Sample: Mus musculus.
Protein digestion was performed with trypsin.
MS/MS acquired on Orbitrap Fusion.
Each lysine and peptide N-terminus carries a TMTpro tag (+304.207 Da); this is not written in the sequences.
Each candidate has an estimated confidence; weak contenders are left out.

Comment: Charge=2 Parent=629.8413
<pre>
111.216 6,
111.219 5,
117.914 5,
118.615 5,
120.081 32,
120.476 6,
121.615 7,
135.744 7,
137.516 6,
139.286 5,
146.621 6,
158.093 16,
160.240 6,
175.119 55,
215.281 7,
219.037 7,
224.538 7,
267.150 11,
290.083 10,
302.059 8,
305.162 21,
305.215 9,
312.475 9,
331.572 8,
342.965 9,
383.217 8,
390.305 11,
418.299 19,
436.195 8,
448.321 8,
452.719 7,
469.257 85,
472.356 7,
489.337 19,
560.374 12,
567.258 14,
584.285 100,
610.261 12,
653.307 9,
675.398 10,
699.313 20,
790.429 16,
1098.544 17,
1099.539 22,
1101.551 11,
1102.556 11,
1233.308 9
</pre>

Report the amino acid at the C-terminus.
Arginine, symbol R.

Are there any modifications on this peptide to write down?
Yes. On the peptide: deamidation on N4.

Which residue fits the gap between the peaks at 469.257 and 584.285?
The spacing of 115.028 matches aspartate (D), whose residue mass is 115.027.

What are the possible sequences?
LAAN(deam)DFFR (99%)

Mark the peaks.
m/z 120.08: imm. F
m/z 158.09: y1-NH3
m/z 175.12: y1
m/z 305.16: y2-NH3
m/z 305.22: whole tag
m/z 390.31: a1
m/z 418.30: b1
m/z 469.26: y3
m/z 489.34: b2
m/z 560.37: b3
m/z 567.26: y4-NH3
m/z 584.29: y4
m/z 675.40: b4
m/z 699.31: y5
m/z 790.43: b5

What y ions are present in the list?
y1, y3, y4 and y5.

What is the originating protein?
Mitochondrial glutamate carrier 1 (Slc25a22, Q9D6M3), residues 84 to 91.

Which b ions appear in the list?
b1, b2, b3, b4 and b5.